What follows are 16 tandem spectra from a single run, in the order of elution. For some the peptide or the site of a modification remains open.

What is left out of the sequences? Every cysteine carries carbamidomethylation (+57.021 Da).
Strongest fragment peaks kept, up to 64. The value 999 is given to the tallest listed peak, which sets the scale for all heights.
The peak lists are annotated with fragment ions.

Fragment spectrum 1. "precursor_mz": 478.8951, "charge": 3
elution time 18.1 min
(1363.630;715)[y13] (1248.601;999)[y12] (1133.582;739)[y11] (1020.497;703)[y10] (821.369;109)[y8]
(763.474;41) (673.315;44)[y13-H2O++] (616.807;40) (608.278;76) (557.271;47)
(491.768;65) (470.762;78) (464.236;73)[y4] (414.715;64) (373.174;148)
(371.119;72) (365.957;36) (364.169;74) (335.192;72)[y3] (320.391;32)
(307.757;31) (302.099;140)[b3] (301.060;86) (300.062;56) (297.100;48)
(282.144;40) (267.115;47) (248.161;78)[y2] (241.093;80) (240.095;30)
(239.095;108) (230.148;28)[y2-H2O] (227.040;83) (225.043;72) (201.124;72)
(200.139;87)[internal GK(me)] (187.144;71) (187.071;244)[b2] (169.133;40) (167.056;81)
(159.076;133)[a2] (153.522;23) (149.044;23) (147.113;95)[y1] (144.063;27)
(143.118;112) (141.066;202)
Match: ADDLGK(me)GGNEESTK
Chance of being right: 85%
Next best: something else (confidence 15%)

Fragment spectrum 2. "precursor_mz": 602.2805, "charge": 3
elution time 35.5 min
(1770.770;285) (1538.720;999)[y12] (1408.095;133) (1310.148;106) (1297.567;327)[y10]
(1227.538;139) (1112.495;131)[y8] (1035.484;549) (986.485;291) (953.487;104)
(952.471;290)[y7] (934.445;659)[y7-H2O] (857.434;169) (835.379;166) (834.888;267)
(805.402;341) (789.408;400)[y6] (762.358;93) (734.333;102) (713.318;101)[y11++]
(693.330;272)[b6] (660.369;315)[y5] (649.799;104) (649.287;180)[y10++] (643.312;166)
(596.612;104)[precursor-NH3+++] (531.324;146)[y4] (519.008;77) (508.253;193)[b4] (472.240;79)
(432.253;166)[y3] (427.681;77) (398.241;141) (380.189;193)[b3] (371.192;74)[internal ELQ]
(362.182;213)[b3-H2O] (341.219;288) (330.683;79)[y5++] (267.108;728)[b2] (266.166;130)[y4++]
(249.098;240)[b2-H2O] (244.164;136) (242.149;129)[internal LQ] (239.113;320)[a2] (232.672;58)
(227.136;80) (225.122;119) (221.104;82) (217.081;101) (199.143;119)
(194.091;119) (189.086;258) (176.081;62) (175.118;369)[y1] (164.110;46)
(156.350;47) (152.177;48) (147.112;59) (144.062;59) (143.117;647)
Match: HELQANCYEEVK(me)DR
Chance of being right: 75%
Next best: HELQANCYEEVKD(me)R (confidence 15%)
The fragments leave the site open.

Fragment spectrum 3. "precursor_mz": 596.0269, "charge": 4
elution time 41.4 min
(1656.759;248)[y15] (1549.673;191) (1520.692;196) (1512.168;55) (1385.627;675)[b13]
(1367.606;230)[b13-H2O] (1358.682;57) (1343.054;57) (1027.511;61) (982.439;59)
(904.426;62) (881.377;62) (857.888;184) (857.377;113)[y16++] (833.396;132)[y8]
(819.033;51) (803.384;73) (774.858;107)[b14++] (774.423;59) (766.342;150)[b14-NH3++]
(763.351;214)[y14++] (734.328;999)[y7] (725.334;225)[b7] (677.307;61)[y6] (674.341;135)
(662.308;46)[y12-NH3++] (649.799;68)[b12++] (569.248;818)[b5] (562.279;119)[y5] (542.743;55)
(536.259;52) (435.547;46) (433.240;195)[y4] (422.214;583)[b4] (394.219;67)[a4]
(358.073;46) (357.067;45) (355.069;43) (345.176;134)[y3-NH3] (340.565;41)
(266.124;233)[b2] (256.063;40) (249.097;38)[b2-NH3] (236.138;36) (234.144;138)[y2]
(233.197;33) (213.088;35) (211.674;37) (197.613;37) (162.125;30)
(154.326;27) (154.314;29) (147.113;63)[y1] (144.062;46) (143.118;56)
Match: HQGVM(ox)VGMGQK(me)DSYVGDEAQSK
Chance of being right: 75%
Next best: HQGVM(ox)VGMGQKD(me)SYVGDEAQSK (confidence 10%); something else (confidence 15%)
The fragments leave the site open.

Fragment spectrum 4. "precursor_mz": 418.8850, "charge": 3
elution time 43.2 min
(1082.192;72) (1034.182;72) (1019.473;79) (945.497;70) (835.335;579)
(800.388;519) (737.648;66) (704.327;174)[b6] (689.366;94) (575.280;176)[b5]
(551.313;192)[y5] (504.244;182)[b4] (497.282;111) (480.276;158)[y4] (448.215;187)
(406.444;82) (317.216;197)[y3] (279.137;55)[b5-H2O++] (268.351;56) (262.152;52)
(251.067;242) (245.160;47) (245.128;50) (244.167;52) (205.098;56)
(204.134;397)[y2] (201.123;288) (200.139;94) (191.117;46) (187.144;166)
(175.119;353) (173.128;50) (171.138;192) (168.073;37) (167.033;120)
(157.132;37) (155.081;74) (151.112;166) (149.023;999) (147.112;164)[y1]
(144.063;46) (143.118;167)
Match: MK(me)ETAEAYLGK
Chance of being right: 70%
Next best: MKE(me)TAEAYLGK (confidence 15%); something else (confidence 15%)
The fragments leave the site open.

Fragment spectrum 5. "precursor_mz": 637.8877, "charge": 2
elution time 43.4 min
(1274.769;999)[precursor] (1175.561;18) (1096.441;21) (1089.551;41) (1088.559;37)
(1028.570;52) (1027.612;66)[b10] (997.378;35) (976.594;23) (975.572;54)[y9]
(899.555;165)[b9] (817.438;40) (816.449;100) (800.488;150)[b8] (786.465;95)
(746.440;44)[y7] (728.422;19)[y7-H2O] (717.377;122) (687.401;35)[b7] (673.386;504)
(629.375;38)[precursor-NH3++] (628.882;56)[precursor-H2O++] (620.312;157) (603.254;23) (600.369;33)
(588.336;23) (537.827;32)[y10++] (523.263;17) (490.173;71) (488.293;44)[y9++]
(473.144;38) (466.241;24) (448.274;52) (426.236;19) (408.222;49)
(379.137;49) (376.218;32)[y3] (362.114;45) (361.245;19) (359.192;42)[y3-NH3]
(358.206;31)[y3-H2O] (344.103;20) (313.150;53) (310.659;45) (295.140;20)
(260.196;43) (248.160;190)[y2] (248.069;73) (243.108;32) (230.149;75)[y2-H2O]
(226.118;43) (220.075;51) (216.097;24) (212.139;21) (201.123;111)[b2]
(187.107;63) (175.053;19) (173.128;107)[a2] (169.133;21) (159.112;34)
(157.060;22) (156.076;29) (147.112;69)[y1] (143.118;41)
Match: SLVSK(me)GTLVQTK
Chance of being right: 90%

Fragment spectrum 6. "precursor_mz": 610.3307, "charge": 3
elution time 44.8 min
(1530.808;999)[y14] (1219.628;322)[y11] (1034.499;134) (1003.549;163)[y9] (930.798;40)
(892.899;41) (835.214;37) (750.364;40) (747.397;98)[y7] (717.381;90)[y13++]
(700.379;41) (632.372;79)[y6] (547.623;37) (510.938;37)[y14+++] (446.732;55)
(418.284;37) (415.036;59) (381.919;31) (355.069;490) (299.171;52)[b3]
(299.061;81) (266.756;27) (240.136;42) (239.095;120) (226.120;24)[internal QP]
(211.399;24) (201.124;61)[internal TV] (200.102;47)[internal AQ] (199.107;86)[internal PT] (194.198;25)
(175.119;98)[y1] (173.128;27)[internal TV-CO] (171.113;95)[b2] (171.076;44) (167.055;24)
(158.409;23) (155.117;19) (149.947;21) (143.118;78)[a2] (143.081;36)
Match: VAQPTITDNK(me)DGTVTVR
Chance of being right: 85%
Next best: something else (confidence 15%)

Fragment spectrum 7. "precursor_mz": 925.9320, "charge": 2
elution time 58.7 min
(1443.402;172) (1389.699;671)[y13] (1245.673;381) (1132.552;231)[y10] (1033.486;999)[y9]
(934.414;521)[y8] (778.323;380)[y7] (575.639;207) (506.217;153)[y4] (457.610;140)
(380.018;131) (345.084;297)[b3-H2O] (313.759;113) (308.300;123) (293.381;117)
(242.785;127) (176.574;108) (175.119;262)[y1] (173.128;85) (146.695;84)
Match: DSCVGSLVVK(fo)SGQSEDR
Chance of being right: 40%
Next best: something else (confidence 60%)

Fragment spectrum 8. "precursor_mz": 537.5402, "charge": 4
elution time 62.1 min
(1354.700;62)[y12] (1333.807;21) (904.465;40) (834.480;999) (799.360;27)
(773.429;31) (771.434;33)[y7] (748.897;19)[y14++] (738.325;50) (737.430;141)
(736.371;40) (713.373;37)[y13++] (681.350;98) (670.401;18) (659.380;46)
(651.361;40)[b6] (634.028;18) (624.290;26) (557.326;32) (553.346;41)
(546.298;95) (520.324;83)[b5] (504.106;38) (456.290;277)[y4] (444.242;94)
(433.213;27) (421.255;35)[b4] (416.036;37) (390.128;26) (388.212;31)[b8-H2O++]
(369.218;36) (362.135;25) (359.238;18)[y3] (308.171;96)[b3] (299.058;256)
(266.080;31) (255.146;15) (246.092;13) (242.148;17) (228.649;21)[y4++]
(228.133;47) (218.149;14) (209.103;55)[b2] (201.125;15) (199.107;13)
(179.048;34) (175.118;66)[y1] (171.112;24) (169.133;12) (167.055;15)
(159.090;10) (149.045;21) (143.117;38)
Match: AHVIVMAATNRPN(deam)SIDPALR
Chance of being right: 50%
Next best: AHVIVMAATN(deam)RPNSIDPALR (confidence 45%)
The fragments leave the site open.

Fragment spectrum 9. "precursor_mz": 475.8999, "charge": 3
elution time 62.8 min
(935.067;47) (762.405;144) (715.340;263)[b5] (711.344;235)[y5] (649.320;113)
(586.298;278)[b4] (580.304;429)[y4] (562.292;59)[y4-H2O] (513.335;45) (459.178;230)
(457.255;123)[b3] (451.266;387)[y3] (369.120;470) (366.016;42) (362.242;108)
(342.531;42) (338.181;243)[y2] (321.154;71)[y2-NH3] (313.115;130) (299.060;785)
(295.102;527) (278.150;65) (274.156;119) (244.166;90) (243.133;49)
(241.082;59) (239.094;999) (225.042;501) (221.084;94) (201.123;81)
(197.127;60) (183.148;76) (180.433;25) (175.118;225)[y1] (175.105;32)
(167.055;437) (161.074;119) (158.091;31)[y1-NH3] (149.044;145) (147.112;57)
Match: K(me)WQEEMELYR
Chance of being right: 85%
Next best: something else (confidence 15%)

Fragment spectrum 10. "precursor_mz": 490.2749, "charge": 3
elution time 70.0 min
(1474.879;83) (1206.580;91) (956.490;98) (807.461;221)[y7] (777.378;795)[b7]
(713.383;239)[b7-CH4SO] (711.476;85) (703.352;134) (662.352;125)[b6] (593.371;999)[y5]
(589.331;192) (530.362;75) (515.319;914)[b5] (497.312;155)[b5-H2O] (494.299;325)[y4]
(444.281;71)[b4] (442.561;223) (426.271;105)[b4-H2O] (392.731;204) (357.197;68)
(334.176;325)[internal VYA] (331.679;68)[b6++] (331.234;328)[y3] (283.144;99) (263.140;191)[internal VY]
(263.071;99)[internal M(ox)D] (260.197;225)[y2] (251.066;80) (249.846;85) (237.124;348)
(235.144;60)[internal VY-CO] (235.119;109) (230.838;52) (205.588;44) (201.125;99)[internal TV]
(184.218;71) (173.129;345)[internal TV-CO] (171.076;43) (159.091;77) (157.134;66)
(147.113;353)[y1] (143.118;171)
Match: K(me)TVTAM(ox)DVVYALK
Chance of being right: 90%

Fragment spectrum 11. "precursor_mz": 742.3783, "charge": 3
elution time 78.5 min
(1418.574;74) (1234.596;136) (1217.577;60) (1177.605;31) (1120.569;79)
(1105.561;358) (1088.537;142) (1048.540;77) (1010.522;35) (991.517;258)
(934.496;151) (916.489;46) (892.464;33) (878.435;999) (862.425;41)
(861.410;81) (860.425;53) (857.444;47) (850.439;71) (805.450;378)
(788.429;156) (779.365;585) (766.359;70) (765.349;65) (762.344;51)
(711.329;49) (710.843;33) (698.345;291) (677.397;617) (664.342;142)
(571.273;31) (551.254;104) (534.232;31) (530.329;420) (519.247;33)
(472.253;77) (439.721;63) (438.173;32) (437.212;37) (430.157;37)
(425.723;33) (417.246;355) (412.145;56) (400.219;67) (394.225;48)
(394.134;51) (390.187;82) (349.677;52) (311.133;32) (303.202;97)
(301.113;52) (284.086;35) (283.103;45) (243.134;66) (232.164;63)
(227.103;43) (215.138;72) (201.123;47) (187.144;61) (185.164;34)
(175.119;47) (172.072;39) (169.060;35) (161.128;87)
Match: unknown

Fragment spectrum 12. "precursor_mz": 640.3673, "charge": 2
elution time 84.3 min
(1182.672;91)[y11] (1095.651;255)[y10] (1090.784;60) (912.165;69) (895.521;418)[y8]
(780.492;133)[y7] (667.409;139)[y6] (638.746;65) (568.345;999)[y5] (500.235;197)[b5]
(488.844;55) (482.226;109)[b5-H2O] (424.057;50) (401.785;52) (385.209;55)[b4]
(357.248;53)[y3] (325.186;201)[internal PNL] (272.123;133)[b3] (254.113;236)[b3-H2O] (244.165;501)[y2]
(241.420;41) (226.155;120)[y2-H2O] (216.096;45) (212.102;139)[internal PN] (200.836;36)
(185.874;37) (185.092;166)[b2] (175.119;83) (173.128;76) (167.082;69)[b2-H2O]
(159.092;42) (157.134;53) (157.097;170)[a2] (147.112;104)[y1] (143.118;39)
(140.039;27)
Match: PSSLDLVPNLPK
Chance of being right: 99%

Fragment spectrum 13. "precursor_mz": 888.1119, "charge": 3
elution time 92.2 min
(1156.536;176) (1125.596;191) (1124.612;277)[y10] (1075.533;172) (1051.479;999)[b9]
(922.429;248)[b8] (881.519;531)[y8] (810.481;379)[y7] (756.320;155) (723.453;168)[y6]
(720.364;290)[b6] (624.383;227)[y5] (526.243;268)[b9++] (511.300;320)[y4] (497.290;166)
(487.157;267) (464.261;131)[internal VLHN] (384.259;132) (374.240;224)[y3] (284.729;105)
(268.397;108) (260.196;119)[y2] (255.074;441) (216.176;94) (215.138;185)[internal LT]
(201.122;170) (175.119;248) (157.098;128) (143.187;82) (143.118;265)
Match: FSK(me)VEDMAELTCLNEASVLHNLK
Chance of being right: 60%
Next best: FSKVE(me)DMAELTCLNEASVLHNLK (confidence 15%); FSKVED(me)MAELTCLNEASVLHNLK (confidence 10%); something else (confidence 15%)
The fragments leave the site open.

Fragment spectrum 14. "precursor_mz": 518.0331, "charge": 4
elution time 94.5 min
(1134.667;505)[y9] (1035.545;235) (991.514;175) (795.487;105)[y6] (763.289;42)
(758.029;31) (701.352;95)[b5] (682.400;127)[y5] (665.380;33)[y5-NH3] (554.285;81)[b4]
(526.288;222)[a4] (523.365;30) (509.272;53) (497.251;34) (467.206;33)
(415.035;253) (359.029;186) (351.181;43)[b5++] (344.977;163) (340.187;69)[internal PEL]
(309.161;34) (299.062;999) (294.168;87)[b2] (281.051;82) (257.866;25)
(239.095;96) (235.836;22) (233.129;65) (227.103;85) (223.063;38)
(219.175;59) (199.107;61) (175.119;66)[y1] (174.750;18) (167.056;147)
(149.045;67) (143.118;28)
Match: RHPYFYAPELLFFAK(me)R
Chance of being right: 35%
Next best: something else (confidence 65%)

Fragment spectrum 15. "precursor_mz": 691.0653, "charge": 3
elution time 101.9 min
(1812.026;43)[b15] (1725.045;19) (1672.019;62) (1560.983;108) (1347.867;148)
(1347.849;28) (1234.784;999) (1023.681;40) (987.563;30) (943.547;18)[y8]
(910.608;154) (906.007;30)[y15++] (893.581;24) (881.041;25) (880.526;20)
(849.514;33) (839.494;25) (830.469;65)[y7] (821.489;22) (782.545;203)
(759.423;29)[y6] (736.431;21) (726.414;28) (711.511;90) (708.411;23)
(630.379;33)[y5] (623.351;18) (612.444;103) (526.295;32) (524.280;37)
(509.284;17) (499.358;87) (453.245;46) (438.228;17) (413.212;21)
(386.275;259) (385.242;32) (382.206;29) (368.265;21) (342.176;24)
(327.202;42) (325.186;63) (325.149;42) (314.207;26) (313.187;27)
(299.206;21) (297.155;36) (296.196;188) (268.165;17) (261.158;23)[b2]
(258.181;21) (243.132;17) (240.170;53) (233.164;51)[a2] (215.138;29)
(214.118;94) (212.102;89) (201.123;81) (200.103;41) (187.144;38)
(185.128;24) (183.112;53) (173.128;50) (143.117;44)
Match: FLEQQNK(me)ILLAELEQLK
Chance of being right: 30%
Next best: FLE(me)QQNKILLAELEQLK (confidence 5%); something else (confidence 65%)
The fragments leave the site open.

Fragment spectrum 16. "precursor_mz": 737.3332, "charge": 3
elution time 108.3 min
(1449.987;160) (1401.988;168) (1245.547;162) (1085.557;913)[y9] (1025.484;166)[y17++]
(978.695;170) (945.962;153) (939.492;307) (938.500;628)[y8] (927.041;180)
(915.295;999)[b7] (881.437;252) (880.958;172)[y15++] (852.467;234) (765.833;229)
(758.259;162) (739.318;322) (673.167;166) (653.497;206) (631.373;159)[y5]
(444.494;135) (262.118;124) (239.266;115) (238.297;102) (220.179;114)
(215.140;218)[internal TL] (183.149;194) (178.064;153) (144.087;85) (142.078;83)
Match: CCESNLEPLFSGYIETLR plus a sodium ion in place of a proton (+21.982 Da), site not determined
Chance of being right: 40%
Next best: something else (confidence 60%)

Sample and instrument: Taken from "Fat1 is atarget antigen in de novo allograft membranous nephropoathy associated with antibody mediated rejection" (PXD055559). Sampled organism(s): Homo sapiens. The study searched for the target antigen of PLA2R-negative de novo membranous nephropathy in kidney allografts by laser microdissection of glomeruli and mass spectrometry. Glomeruli from de novo membranous nephropathy cases with concurrent antibody-mediated rejection were analysed. Recorded for this sample: material: kidney allograft glomeruli (laser-microdissected, FFPE). Proteins were subjected to digestion with trypsin. The mass spectrometer was Q Exactive.